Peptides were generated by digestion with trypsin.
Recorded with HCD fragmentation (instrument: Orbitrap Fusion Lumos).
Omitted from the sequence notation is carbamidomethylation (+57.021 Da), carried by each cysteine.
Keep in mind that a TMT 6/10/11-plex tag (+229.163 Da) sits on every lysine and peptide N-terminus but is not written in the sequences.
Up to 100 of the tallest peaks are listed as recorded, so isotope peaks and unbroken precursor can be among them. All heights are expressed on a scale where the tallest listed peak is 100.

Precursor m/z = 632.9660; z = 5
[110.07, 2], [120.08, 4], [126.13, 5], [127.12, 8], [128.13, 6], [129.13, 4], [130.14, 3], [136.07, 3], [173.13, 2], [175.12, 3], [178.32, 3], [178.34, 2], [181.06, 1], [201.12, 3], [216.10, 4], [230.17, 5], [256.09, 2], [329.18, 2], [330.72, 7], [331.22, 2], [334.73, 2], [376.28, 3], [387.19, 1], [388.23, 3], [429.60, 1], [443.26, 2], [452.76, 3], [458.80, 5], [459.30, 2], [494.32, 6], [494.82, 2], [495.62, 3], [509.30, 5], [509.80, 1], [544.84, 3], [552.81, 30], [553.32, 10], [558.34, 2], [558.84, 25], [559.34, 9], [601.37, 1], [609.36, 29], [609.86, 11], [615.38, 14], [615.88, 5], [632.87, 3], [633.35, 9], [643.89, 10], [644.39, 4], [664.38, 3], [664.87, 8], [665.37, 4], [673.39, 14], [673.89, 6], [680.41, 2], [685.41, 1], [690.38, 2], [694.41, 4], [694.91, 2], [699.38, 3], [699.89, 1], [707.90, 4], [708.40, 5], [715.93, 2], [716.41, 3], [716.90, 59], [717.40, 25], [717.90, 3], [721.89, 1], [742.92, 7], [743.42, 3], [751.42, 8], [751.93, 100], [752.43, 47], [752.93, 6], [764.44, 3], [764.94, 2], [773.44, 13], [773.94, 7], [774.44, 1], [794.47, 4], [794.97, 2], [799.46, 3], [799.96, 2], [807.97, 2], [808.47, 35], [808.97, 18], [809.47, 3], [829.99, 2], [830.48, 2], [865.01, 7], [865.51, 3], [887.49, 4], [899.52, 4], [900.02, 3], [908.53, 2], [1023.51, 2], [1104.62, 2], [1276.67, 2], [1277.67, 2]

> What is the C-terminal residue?
Arginine, R.

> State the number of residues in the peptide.
22 amino acid residues.

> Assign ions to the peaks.
175.12,y1
330.72,y3 2+
388.23,y4 2+
452.76,y5 2+
509.30,y6 2+
1104.62,y7
552.81,y7 2+
609.36,y8 2+
673.39,y9 2+
716.90,y10 2+
773.44,y11 2+
829.99,y12 2+
887.49,y13 2+
458.80,b4 2+
494.32,b5 2+
558.84,b6 2+
615.38,b7 2+
643.89,b8 2+
694.41,b9 2+
751.93,b10 2+
808.47,b11 2+
865.01,b12 2+
908.53,b13 2+
664.38,y9-H2O 2+
664.87,y9-NH3 2+
707.90,y10-H2O 2+
764.44,y11-H2O 2+
685.41,b9-H2O 2+
742.92,b10-H2O 2+
799.46,b11-H2O 2+
899.52,b13-H2O 2+
173.13,internal SL-CO
201.12,internal SL
216.10,internal SQ
329.18,internal LSQ
387.19,internal LGTD
230.17,cleaved tag
126.13,tag reporter
127.12,tag reporter
128.13,tag reporter
129.13,tag reporter
130.14,tag reporter
331.22,y3 2+ 13C
459.30,b4 2+ 13C
494.82,b5 2+ 13C
509.80,y6 2+ 13C
553.32,y7 2+ 13C
559.34,b6 2+ 13C
609.86,y8 2+ 13C
615.88,b7 2+ 13C
644.39,b8 2+ 13C
665.37,y9-NH3 2+ 13C
673.89,y9 2+ 13C
694.91,b9 2+ 13C
708.40,y10-H2O 2+ 13C
717.40,y10 2+ 13C
717.90,y10 2+ 13C2
743.42,b10-H2O 2+ 13C
752.43,b10 2+ 13C
752.93,b10 2+ 13C2
764.94,y11-H2O 2+ 13C
773.94,y11 2+ 13C
774.44,y11 2+ 13C2
799.96,b11-H2O 2+ 13C
808.97,b11 2+ 13C
809.47,b11 2+ 13C2
830.48,y12 2+ 13C
865.51,b12 2+ 13C
900.02,b13-H2O 2+ 13C

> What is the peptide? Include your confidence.
ESLKAELGTDLLSQLSLEDQKR - near certain, 99%

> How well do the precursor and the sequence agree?
The error is -0.7 ppm relative to the theoretical m/z of 632.9665.

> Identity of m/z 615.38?
Identity of m/z 615.38: b7 2+ - the first 7 residues (ESLKAEL), charge 2+.

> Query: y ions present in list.
y1, y3, y4, y5, y6, y7, y8, y9, y10, y11, y12 and y13.

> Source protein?
Structural maintenance of chromosomes protein 3 (SMC3, Q9UQE7), residues 775 to 796.